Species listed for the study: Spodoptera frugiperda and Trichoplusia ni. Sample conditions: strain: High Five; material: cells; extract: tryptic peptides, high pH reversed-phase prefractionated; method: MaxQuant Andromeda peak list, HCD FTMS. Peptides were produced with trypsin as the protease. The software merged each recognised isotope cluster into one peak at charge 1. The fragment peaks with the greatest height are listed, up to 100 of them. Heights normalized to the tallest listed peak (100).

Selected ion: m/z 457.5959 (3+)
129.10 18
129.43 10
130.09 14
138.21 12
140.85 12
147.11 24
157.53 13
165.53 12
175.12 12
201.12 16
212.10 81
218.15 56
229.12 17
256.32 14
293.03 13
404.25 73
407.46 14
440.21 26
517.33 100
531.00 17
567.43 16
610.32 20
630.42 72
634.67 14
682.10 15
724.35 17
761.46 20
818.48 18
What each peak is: y1-H2O (129.10), y1-NH3 (130.09), y1 (147.11), a2 (201.12), int. PN (212.10), y2 (218.15), b2 (229.12), y4 (404.25), b4 (440.21), y5 (517.33), b6 (610.32), y6 (630.42), y7 (761.46), y8 (818.48)
Plausible peptides:
#1 LDPNLGMILSVAK (tentative, 50%)
#2 IDPNLGMILSVAK (tentative, 50%)
Mass alone cannot separate the I and L versions.